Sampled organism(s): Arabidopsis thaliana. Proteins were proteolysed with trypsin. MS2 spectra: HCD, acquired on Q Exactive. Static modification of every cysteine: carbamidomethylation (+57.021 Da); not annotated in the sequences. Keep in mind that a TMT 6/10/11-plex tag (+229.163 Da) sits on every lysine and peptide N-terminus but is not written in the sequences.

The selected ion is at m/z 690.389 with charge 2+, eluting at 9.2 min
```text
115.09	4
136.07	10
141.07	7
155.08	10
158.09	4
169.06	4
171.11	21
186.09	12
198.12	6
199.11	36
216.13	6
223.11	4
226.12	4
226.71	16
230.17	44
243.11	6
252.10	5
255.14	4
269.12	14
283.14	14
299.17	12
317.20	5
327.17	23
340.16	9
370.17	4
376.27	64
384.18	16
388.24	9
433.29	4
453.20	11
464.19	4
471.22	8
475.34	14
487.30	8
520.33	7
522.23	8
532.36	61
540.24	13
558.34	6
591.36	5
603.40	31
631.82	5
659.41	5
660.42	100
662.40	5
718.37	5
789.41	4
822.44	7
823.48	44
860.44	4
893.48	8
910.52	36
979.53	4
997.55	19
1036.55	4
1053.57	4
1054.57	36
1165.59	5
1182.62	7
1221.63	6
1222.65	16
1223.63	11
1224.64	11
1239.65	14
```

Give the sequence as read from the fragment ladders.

The precursor m/z of 690.389 at charge 2+ translates to a neutral mass of 1378.763 Da.

y series, read from the C-terminus, beginning at water plus a proton (19.018):
y1 376.27: +357.25 = K(+229.16)
y2 433.29: +57.02 = G
y3 520.33: +87.04 = S
y4 591.36: +71.03 = A
y5 662.40: +71.04 = A
What is left from the last y ion to MH+: 717.37 = unidentified residues

b ladder (N-terminus first), start = proton (1.007):
b1 317.20: +316.19 = S with the terminal +229.16
b2 388.24: +71.04 = A
b3 487.30: +99.06 = V
b4 558.34: +71.04 = A
b5 718.37: +160.03 = C(+57.02)
b6 789.41: +71.04 = A
b7 860.44: +71.03 = A
MH+ minus water minus the last b ion: 501.32 = unidentified residues

SAVACAASGK, calculated mass 1378.764 Da, is the peptide that was matched.

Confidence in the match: 0.99
Annotated peaks: 376.27 -> y(1) +K | 433.29 -> y(2) +G | 520.33 -> y(3) +S | 591.36 -> y(4) +A | 662.40 -> y(5) +A | 317.20 -> b(1) +S | 388.24 -> b(2) +A | 487.30 -> b(3) +V | 558.34 -> b(4) +A | 718.37 -> b(5) +C | 789.41 -> b(6) +A | 860.44 -> b(7) +A | 230.17 -> whole tag